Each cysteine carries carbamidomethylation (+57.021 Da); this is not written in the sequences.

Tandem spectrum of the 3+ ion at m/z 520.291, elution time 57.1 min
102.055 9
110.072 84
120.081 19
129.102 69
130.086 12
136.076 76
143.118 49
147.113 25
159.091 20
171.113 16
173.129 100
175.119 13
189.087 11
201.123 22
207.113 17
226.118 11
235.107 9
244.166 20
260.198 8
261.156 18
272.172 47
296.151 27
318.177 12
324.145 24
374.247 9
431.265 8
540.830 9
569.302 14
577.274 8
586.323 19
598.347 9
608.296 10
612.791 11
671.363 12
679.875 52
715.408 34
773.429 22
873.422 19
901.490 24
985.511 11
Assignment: SLYDRPLKPDLNK
How sure: high, 99%
Matched intensity: 43% | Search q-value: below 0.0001 | Observed mass: 1557.851 Da
Fragment ions:
102.055 9 unknown
110.072 84 unknown
120.081 19 unknown
129.102 69 y1-H2O+
130.086 12 y1-NH3+
136.076 76 imm(Y)
143.118 49 unknown
147.113 25 y1+
159.091 20 unknown
171.113 16 unknown
173.129 100 a2+
175.119 13 unknown
189.087 11 unknown
201.123 22 b2+
207.113 17 unknown
226.118 11 unknown
235.107 9 unknown
244.166 20 unknown
260.198 8 unknown
261.156 18 y2+
272.172 47 unknown
296.151 27 unknown
318.177 12 unknown
324.145 24 unknown
374.247 9 unknown
431.265 8 unknown
540.830 9 y9++
569.302 14 unknown
577.274 8 unknown
586.323 19 y5+
598.347 9 y10++
608.296 10 unknown
612.791 11 unknown
671.363 12 y11-NH3++
679.875 52 y11++
715.408 34 unknown
773.429 22 unknown
873.422 19 unknown
901.490 24 unknown
985.511 11 unknown

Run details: Peptides were produced with trypsin as the protease. Fragmentation: HCD.